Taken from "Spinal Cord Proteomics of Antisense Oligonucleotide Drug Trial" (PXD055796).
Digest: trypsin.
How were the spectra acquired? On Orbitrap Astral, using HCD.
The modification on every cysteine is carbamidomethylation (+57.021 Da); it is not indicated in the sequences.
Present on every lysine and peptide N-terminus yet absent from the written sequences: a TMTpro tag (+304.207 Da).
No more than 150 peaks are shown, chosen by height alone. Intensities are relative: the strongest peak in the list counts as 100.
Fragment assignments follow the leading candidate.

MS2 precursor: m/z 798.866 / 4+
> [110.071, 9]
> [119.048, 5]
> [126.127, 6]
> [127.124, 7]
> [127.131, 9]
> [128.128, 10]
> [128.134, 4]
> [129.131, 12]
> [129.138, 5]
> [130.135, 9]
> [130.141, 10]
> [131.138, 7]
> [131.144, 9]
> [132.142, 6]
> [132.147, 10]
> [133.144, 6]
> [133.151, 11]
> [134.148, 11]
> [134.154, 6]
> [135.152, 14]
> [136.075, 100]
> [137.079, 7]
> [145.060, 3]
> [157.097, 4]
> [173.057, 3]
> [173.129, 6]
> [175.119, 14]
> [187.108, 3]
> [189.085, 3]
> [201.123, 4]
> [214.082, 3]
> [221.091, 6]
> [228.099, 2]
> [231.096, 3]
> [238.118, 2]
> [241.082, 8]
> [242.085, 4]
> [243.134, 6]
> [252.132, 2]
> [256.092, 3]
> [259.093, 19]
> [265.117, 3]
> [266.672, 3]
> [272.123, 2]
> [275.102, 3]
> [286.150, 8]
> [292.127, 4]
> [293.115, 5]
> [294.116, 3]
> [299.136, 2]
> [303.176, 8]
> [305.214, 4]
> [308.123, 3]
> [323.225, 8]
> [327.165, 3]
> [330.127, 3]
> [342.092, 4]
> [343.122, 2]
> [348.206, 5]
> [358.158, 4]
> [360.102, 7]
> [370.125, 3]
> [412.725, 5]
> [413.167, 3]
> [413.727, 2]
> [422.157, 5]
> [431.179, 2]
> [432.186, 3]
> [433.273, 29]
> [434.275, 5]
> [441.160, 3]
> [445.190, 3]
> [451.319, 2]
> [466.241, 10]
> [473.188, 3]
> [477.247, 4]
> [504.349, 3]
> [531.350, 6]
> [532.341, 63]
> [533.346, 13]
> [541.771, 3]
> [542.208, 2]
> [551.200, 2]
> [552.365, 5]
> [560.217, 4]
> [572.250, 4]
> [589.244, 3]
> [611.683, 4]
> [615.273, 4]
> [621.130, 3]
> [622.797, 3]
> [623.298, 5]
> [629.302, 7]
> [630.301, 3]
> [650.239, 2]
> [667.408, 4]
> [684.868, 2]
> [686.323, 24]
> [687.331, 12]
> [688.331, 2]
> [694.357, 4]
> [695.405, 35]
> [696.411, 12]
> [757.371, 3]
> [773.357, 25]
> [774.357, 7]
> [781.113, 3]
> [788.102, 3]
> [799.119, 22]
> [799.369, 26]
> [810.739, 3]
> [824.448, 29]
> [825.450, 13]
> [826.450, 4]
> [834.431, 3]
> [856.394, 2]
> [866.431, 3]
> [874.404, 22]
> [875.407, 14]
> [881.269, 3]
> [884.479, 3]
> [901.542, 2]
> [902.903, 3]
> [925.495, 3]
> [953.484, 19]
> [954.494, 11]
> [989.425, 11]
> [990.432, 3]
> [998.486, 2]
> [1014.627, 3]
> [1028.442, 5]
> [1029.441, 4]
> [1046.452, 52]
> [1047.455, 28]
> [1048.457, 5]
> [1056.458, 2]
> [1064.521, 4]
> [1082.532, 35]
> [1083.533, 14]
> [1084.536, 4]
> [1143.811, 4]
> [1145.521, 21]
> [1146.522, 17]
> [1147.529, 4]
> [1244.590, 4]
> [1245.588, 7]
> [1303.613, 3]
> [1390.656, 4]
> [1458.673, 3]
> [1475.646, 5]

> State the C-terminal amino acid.
The residue is arginine (R).

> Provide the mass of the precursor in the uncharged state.
Using (m/z − 1.00728) × 4, the mass is 3191.435 Da.

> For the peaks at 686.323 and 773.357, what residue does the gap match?
The match is serine (S): gap 87.034, residue mass 87.032.

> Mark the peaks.
175.12 -> y1 +R, 303.18 -> y2 +Q, 466.24 -> y3 +Y, 629.30 -> y4 +Y, 686.32 -> y5 +G, 773.36 -> y6 +S, 874.40 -> y7 +T, 989.43 -> y8 +D, 1046.45 -> y9 +G, 1145.52 -> y10 +V, 1244.59 -> y11 +V, 622.80 -> y11 2+, 433.27 -> b1 +Q, 532.34 -> b2 +V, 695.41 -> b3 +Y, 824.45 -> b4 +E, 953.48 -> b5 +E, 1082.53 -> b6 +E, 1245.59 -> b7 +Y, 286.15 -> y2-NH3, 856.39 -> y7-H2O, 1028.44 -> y9-H2O, 1064.52 -> b6-H2O, 1458.67 -> b10-H2O, 504.35 -> a2, 667.41 -> a3, 925.50 -> a5, 145.06 -> int GS, 157.10 -> int VG, 173.06 -> int GD, 173.13 -> int SL-CO, 189.09 -> int TS, 201.12 -> int SL, 221.09 -> int YG, 231.10 -> int EE-CO, 241.08 -> int EE-H2O, 243.13 -> int LE, 259.09 -> int EE, 265.12 -> int YE-CO, 272.12 -> int VGD, 275.10 -> int YE-H2O, 292.13 -> int YQ, 293.12 -> int YE, 308.12 -> int YGS, 330.13 -> int DDV, 342.09 -> int EDD-H2O, 358.16 -> int LED, 360.10 -> int EDD, 422.16 -> int YEE, 445.19 -> int SLED, 473.19 -> int LEDD, 551.20 -> int YEEE, 136.08 -> immonium Y, 305.21 -> tag ion, 126.13 -> tag reporter, 127.12 -> tag reporter, 127.13 -> tag reporter, 128.13 -> tag reporter, 128.13 -> tag reporter, 129.13 -> tag reporter, 129.14 -> tag reporter, 130.14 -> tag reporter, 130.14 -> tag reporter, 131.14 -> tag reporter, 131.14 -> tag reporter, 132.14 -> tag reporter, 132.15 -> tag reporter, 133.14 -> tag reporter, 133.15 -> tag reporter, 134.15 -> tag reporter, 134.15 -> tag reporter, 135.15 -> tag reporter, 137.08 -> immonium Y isotope, 434.28 -> b1 isotope, 533.35 -> b2 isotope, 630.30 -> y4 isotope, 687.33 -> y5 isotope, 688.33 -> y5 2nd isotope, 696.41 -> b3 isotope, 774.36 -> y6 isotope, 825.45 -> b4 isotope, 826.45 -> b4 2nd isotope, 875.41 -> y7 isotope, 954.49 -> b5 isotope, 990.43 -> y8 isotope, 1029.44 -> y9-H2O isotope, 1047.46 -> y9 isotope, 1048.46 -> y9 2nd isotope, 1083.53 -> b6 isotope, 1084.54 -> b6 2nd isotope, 1146.52 -> y10 isotope, 1147.53 -> y10 2nd isotope

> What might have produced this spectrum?
  QVYEEEYGSSLEDDVVGDTSGYYQR (99%)